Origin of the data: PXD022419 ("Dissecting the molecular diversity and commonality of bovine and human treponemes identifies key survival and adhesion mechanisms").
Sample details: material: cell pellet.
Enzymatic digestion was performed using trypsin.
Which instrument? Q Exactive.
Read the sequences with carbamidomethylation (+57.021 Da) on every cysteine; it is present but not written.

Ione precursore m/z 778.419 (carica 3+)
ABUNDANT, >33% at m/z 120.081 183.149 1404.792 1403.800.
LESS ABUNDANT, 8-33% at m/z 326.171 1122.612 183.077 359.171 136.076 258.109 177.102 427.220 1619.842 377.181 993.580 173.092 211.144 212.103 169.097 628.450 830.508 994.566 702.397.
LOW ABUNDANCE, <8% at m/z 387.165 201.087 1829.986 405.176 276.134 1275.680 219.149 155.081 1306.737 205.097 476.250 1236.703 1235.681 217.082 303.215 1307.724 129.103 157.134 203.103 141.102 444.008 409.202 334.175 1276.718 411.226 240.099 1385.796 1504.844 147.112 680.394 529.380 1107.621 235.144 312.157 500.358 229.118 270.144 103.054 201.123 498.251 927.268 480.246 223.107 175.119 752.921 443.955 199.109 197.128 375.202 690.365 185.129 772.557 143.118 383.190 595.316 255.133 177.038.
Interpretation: EAGFVPIDTPALEYSDVLLRK (prob. 99%)
Modifications: none
Calculated monoisotopic mass: 2332.2315 Da
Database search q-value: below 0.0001
Neutral mass: 2332.235 Da
Order taken from the database: E1-A2, P6-I7, S15-D16
Peak annotations: 120.081: immonium F; 129.103: y1-H2O; 136.076: immonium Y; 141.102: internal PA-CO; 147.112: y1; 157.134: internal AL-CO; 169.097: internal PA; 173.092: a2; 177.102: internal GF-CO; 183.077: b2-H2O; 183.149: internal PI-CO; 185.129: internal AL; 197.128: internal VP; 199.109: internal TP; 201.087: b2; 201.123: internal ID-CO; 205.097: internal GF; 211.144: internal PI; 217.082: internal DT; 229.118: internal ID; 240.099: b3-H2O; 258.109: b3; 270.144: internal TPA; 276.134: internal AGF; 303.215: y2; 326.171: internal PID; 375.202: internal AGFV; 377.181: a4; 387.165: b4-H2O; 405.176: b4; 411.226: internal PALE; 427.220: internal PIDT; 529.380: y4; 628.450: y5; 702.397: y12²⁺; 752.921: y13²⁺; 830.508: y7; 993.580: y8; 1122.612: y9; 1235.681: y10; 1306.737: y11; 1385.796: y12-H2O; 1403.800: y12; 1404.792: y12 isotope; 1504.844: y13; 1619.842: y14; 1829.986: y16